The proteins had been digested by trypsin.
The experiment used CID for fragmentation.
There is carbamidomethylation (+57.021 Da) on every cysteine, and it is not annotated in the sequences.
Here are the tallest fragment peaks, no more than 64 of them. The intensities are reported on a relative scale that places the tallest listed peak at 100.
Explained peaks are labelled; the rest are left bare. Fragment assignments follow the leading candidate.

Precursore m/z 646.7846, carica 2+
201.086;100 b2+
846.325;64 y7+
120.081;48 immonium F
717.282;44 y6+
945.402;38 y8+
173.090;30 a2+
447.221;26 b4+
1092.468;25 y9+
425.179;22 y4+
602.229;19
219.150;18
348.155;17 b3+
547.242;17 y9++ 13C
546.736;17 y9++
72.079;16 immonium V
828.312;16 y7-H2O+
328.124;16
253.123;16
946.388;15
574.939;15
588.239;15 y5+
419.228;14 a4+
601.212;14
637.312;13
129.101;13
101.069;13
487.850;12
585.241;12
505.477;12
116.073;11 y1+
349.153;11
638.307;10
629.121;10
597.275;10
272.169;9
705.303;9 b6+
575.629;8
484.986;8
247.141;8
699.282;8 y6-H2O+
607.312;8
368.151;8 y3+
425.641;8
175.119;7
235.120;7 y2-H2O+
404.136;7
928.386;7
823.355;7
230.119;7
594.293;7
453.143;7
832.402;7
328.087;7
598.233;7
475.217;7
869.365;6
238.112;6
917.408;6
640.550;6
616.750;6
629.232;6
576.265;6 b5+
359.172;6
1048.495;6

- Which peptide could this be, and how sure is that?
  AEFVEEYGDHP
Probability correct: 90%

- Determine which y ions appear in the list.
  y1, y3, y4, y5, y6, y7, y8 and y9.

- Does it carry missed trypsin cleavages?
  None.